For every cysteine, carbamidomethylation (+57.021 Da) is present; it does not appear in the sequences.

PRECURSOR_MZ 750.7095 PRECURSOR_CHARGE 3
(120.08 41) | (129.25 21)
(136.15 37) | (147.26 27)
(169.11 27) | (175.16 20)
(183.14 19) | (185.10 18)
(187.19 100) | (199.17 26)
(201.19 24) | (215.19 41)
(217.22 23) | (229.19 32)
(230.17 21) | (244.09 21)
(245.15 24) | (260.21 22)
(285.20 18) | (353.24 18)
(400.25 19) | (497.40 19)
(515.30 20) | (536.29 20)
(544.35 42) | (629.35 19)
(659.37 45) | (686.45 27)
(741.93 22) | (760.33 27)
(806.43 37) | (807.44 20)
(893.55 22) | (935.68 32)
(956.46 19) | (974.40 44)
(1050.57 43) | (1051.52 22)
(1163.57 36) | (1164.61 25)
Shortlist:
* TITQACQNGILDEFDGNLLK, 0.99
Error: +3.1 ppm
Explained intensity: 56%
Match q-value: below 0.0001
Order not fixed by the main ion series: T1-I2, T3-A5, C6-G9, N17-L18
Fragment matches: 147.26 [y1], 260.21 [y2], 244.09 [y4++], 544.35 [y5], 659.37 [y6], 806.43 [y7], 935.68 [y8], 1050.57 [y9], 1163.57 [y10], 215.19 [b2], 515.30 [b5], 974.40 [b9], 956.46 [b9-H2O], 187.19 [a2], 120.08 [imm F], 807.44 [y7 isotope], 1051.52 [y9 isotope], 1164.61 [y10 isotope]

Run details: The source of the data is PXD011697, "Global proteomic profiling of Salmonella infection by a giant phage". Organism of origin: Salmonella phage SPN3US. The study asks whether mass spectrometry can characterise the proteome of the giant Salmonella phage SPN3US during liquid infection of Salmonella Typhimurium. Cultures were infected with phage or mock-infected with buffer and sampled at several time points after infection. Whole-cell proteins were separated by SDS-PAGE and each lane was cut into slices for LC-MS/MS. Recorded for this sample: material: cells; medium: M9CA medium with glucose. Proteins were cut into peptides with trypsin. What were the spectra measured on? Orbitrap Fusion Lumos. Fragments were measured at unit resolution, so match them within 0.5 m/z.